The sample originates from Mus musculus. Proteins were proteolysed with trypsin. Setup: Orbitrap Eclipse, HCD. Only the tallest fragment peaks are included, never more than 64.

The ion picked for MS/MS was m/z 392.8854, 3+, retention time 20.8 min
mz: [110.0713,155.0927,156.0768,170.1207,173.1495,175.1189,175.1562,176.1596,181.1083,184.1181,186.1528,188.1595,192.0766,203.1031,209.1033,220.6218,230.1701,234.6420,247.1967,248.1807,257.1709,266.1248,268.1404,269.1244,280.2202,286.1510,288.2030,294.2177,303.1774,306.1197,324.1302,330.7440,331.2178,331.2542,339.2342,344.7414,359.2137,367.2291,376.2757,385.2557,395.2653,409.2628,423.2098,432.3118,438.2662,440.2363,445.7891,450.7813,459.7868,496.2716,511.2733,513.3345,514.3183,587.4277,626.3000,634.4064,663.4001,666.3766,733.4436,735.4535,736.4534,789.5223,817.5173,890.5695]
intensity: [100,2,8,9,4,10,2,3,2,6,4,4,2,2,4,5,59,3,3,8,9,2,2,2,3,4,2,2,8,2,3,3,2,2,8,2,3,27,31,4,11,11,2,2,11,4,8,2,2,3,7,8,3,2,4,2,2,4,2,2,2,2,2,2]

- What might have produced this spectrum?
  {"(+229.16)-HALDAHQR": "99%"}

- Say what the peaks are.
  immonium H 110.0713
tag ion 230.1701
b1 367.2291
b2 438.2662
y1 175.1189
a1 339.2342
y2 303.1774
y4 511.2733
b1(2+) 184.1181
y3(2+) 220.6218
b4 666.3766
internal AH 209.1033
y3 440.2363
y2-NH3 286.1510
y5 626.3000
internal DAH 324.1302
internal HQ 266.1248
y3-NH3 423.2098
internal AH-CO 181.1083

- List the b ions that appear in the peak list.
  b1, b2 and b4.

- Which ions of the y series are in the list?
  y1, y2, y3, y4 and y5.

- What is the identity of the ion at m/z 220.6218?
  m/z 220.6218 is y3(2+): the last 3 residues (HQR), charge 2+.

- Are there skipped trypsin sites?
  None were missed.